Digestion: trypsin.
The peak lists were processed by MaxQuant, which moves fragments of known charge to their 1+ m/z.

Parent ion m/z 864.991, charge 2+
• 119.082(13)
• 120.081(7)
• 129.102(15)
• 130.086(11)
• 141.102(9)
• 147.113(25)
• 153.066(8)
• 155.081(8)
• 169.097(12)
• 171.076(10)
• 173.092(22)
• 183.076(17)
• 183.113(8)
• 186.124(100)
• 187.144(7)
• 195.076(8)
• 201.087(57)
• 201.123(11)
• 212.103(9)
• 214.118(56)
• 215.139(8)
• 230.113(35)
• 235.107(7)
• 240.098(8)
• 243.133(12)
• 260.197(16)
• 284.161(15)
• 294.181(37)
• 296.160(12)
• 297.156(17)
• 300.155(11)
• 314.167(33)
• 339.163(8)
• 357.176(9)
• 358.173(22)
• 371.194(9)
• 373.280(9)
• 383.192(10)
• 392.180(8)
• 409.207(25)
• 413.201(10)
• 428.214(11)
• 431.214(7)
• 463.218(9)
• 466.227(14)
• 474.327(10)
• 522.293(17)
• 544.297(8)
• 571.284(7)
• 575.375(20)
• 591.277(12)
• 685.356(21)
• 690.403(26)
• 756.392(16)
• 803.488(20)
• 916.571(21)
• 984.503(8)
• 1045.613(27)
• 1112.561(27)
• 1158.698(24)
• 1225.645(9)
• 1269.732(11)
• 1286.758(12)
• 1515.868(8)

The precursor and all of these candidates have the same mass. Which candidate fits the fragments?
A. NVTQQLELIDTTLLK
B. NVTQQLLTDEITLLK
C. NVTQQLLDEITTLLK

The answer is A.

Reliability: very strong
Identified fragments:
y1 +K 147.113
y2 +L 260.197
y3 +L 373.280
y4 +T 474.327
y5 +T 575.375
y6 +D 690.403
y7 +I 803.488
y8 +L 916.571
y9 +E 1045.613
y10 +L 1158.698
y11 +Q 1286.758
y13 +TQ 1515.868
b2 +NV 214.118
b5 +TQQ 571.284
y1-H2O 129.102
y1-NH3 130.086
y11-NH3 1269.732
b3-H2O 297.156
a2 186.124
int. TQQ 358.173
int. QLE 371.194
int. IDTT 431.214